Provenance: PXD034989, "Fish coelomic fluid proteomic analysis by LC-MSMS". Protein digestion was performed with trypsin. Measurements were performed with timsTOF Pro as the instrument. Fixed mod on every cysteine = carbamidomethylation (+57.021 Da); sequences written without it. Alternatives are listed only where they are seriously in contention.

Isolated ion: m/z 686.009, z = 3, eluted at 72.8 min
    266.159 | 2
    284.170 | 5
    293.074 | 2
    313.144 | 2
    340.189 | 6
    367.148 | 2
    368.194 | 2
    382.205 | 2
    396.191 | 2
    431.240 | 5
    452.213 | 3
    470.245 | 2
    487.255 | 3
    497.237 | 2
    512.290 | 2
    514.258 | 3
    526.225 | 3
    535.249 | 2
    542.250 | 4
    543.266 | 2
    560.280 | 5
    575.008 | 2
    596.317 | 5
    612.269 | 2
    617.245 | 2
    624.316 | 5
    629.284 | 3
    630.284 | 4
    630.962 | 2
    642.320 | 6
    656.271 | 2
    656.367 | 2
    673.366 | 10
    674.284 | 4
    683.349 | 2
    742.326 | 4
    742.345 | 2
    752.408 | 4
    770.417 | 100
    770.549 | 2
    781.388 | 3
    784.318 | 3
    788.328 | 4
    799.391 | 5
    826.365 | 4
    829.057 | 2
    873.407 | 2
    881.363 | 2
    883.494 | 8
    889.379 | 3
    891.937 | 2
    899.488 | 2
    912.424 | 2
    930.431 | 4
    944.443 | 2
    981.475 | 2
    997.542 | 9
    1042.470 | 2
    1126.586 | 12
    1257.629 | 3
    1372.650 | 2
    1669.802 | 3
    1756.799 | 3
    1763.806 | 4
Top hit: GLSQGGALDMENIPLEFHK, 0.99
Elemental formula: C90H142N24O29S; Matched intensity: 61%; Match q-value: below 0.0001; Protein: Serpin peptidase inhibitor, clade D (heparin cofactor), member 1 (SERPIND1, A0A673XX66); Precursor neutral mass: 2055.005 Da
Assignments:
    266.159 | 2 <y_2-H2O>
    284.170 | 5 <y_2>
    293.074 | 2 <n/a>
    313.144 | 2 <n/a>
    340.189 | 6 <n/a>
    367.148 | 2 <n/a>
    368.194 | 2 <b_4-H2O>
    382.205 | 2 <n/a>
    396.191 | 2 <n/a>
    431.240 | 5 <y_3>
    452.213 | 3 <n/a>
    470.245 | 2 <n/a>
    487.255 | 3 <internal-PLEF>
    497.237 | 2 <n/a>
    512.290 | 2 <n/a>
    514.258 | 3 <n/a>
    526.225 | 3 <n/a>
    535.249 | 2 <n/a>
    542.250 | 4 <n/a>
    543.266 | 2 <n/a>
    560.280 | 5 <y_4>
    575.008 | 2 <n/a>
    596.317 | 5 <n/a>
    612.269 | 2 <n/a>
    617.245 | 2 <n/a>
    624.316 | 5 <internal-PLEFH>
    629.284 | 3 <n/a>
    630.284 | 4 <n/a>
    630.962 | 2 <n/a>
    642.320 | 6 <n/a>
    656.271 | 2 <n/a>
    656.367 | 2 <n/a>
    673.366 | 10 <y_5>
    674.284 | 4 <n/a>
    683.349 | 2 <n/a>
    742.326 | 4 <n/a>
    742.345 | 2 <n/a>
    752.408 | 4 <y_6-H2O>
    770.417 | 100 <y_6>
    770.549 | 2 <n/a>
    781.388 | 3 <b_9-H2O>
    784.318 | 3 <n/a>
    788.328 | 4 <n/a>
    799.391 | 5 <b_9>
    826.365 | 4 <n/a>
    829.057 | 2 <n/a>
    873.407 | 2 <n/a>
    881.363 | 2 <n/a>
    883.494 | 8 <y_7>
    889.379 | 3 <n/a>
    891.937 | 2 <n/a>
    899.488 | 2 <n/a>
    912.424 | 2 <b_10-H2O>
    930.431 | 4 <b_10>
    944.443 | 2 <n/a>
    981.475 | 2 <n/a>
    997.542 | 9 <y_8>
    1042.470 | 2 <n/a>
    1126.586 | 12 <y_9>
    1257.629 | 3 <y_10>
    1372.650 | 2 <y_11>
    1669.802 | 3 <n/a>
    1756.799 | 3 <n/a>
    1763.806 | 4 <n/a>